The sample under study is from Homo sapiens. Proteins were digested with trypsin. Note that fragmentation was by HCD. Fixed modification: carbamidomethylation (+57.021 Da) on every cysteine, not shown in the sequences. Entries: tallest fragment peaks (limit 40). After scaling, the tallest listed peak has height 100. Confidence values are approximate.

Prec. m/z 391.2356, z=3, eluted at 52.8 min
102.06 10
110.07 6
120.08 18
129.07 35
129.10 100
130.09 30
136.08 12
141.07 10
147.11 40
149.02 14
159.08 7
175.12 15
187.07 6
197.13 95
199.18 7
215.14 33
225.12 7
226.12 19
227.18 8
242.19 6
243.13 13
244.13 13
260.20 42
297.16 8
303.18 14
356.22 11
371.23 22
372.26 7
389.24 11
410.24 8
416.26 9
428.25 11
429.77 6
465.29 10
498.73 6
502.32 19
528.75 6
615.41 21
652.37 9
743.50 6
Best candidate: EIADKLIELK
Confidence: 0.99
Other candidates: n/a
PTMs: none
Chemical formula: C53H94N12O17
Explained intensity: 56%
Bonds covered: 8 of 9
Precursor neutral mass: 1170.685 Da
Peak identities:
ion	m/z
a1	102.06
y1-H2O	129.10
y1-NH3	130.09
y1	147.11
a2	215.14
b2-H2O	225.12
y2-H2O	242.19
b2	243.13
y2	260.20
int(LIE)	356.22
y3-H2O	371.23
y3	389.24
int(IADK)	428.25
y7++	429.77
y8++	465.29
y4	502.32
y5	615.41
b6-H2O	652.37
y6	743.50